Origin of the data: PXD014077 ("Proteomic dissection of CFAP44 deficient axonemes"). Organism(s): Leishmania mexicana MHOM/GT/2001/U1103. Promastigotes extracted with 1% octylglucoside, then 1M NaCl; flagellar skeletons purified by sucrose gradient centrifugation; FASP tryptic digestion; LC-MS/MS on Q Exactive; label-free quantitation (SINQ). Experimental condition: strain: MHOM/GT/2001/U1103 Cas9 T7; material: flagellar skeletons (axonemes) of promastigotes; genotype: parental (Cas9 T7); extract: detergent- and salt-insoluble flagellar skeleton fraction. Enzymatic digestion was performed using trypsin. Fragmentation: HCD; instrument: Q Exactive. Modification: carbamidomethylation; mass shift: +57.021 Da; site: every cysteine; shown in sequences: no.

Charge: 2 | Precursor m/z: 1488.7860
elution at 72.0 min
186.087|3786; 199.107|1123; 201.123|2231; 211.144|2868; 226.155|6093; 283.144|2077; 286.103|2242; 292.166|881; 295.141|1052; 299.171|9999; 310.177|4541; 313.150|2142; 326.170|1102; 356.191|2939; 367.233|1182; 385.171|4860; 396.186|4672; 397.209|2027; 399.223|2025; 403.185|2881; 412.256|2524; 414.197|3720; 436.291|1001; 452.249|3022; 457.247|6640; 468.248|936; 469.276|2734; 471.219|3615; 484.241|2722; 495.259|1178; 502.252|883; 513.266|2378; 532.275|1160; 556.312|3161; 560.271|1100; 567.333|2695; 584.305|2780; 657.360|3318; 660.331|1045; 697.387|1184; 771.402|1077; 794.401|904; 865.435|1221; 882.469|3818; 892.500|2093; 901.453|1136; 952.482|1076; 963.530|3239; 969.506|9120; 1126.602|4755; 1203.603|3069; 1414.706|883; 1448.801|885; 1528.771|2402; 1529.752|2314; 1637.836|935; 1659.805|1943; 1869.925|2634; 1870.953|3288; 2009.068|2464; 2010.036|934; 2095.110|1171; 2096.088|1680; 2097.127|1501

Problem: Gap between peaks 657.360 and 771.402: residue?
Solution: The separation is 114.042, consistent with asparagine (N) at residue mass 114.043.

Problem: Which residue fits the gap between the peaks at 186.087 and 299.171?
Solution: The step is 113.084; leucine or isoleucine (L/I) has residue mass 113.084 and matches it.

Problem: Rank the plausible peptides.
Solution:
* NAILGIDNAPKPIMPLDAYPTNTVFYK, probability 0.99

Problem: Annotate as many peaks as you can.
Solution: b3 (299.171), y8 (969.506), y3 (457.247), int. PK (226.155), y2 (310.177), b9 (882.469), b2 (186.087), int. IDNA (414.197), y5 (657.360), y4 (556.312), y10 (1203.603), b5-NH3 (452.249), int. PI (211.144), b5 (469.276), int. PKPIM (567.333), y16 (1869.925), b4 (412.256), y13 (1528.771), int. PTNTV (513.266), int. TV (201.123), int. PTN (313.150), int. PLDA (397.209), int. LGID (399.223), y14 (1659.805), b9-NH3 (865.435), b7 (697.387), y18 (2095.110), int. PT (199.107), int. PLD (326.170), int. PLDAY (560.271), y6 (771.402), y8-NH3 (952.482), int. PTN-H2O (295.141), int. PTNTVF (660.331), int. PKPI (436.291), b8-NH3 (794.401), b14 (1448.801), y2-H2O (292.166)